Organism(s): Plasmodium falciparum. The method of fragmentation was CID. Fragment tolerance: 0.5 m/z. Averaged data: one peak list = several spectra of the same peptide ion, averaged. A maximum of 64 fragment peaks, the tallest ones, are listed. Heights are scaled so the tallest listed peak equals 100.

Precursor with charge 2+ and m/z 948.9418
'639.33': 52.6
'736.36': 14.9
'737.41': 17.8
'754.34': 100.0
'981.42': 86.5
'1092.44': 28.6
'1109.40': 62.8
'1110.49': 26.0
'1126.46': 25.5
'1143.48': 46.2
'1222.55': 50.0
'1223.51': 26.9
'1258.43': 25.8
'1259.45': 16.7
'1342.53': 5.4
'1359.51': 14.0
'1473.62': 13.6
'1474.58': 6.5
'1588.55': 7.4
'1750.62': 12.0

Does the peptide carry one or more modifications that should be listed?
Modifications to report: none.

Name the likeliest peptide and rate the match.
1. NSFYYLQNLDTNNYK (99%)

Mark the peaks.
754.34 y6; 981.42 y8; 1109.40 y9; 639.33 y5; 1222.55 y10; 1143.48 b9; 1092.44 y9-NH3; 1223.51 y10 13C; 1110.49 y9 13C; 1258.43 b10; 1126.46 b9-NH3; 1259.45 b10 13C; 736.36 y6-H2O; 1359.51 b11; 1473.62 b12; 1750.62 b14; 1474.58 b12 13C; 1342.53 b11-NH3

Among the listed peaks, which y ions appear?
y5, y6, y8, y9 and y10.

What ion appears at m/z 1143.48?
m/z: 1143.48 | Ion: b9 | Description: the first 9 residues (NSFYYLQNL), charge 1+

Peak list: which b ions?
b9, b10, b11, b12 and b14.

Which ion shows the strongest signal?
Peak m/z 754.34 -> y6: the last 6 residues (DTNNYK), charge 1+.